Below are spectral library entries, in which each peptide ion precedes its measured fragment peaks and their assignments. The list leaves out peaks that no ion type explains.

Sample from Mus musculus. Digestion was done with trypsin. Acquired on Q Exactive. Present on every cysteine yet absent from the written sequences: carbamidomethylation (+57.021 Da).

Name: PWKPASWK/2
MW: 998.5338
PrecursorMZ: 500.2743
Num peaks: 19
129.102 88 y(1)-18
130.086 46 y(1)-17
147.113 64 y(1)
159.092 69 W immonium
238.118 8 internal PAS-18
256.129 30 internal PAS
256.144 90 a(2)
284.139 50 b(2)
315.181 13 y(2)-18
333.191 18 y(2)
420.223 26 y(3)
442.207 14 internal PASW
474.237 8 y(4)-17
491.260 10 y(4)
570.302 16 y(5)-18
588.314 100 y(5)
698.394 6 y(6)-18
716.408 40 y(6)
902.485 11 y(7)
Posterior probability: 99%

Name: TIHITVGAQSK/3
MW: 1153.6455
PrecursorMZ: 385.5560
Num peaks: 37
101.071 74 Q immonium
110.072 100 H immonium
129.066 32 internal GA
129.102 42 y(1)-18
130.086 19 y(1)-17
147.113 23 y(1)
157.097 4 internal VG
187.144 37 a(2)
197.128 4 b(2)-18
198.087 9 internal QS-18
200.104 8 internal AQ
215.139 6 b(2)
216.098 9 internal QS
216.134 15 y(2)-18
223.155 32 internal IH-28
234.144 57 y(2)
251.150 61 internal IH
257.124 16 internal GAQ
274.662 5 b(5)-18^2+
334.187 40 b(3)-18
344.157 8 internal GAQS
344.192 24 y(3)-18
345.176 36 y(3)-17
352.197 96 b(3)
362.202 14 y(3)
364.234 5 internal IHI
433.240 14 y(4)
437.286 5 a(4)
447.272 5 b(4)-18
465.281 18 b(4)
472.250 7 y(5)-18
473.232 5 y(5)-17
490.261 77 y(5)
548.318 19 b(5)-18
566.329 16 b(5)
589.330 11 y(6)
690.377 6 y(7)
Posterior probability: 99%

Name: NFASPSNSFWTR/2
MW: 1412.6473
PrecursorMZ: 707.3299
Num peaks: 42
120.081 63 F immonium
157.097 7 internal SP-28
158.092 4 y(1)-17
159.076 5 internal AS
159.091 4 W immonium
167.081 3 internal SP-18
175.119 19 y(1)
185.092 6 internal SP
191.118 2 internal FA-28
202.082 4 internal SN
219.113 3 internal FA
234.123 100 a(2)
245.092 24 b(2)-17
259.140 2 y(2)-17
262.118 68 b(2)
276.167 7 y(2)
281.124 4 internal PSN-18
288.134 4 internal WT
299.134 6 internal PSN
315.145 11 b(3)-18
316.129 18 b(3)-17
333.155 37 b(3)
386.167 4 internal SPSN
402.176 2 b(4)-18
420.187 3 b(4)
445.218 4 y(3)-17
462.244 8 y(3)
497.739 4 y(8)^2+
533.235 2 internal PSNSF
609.313 5 y(4)
696.345 8 y(5)
810.387 8 y(6)
880.400 2 y(7)-17
897.419 14 y(7)
976.464 4 y(8)-18
977.451 6 y(8)-17
994.472 70 y(8)
1063.494 3 y(9)-18
1064.485 3 y(9)-17
1081.504 42 y(9)
1134.536 4 y(10)-18
1152.541 37 y(10)
Posterior probability: 99%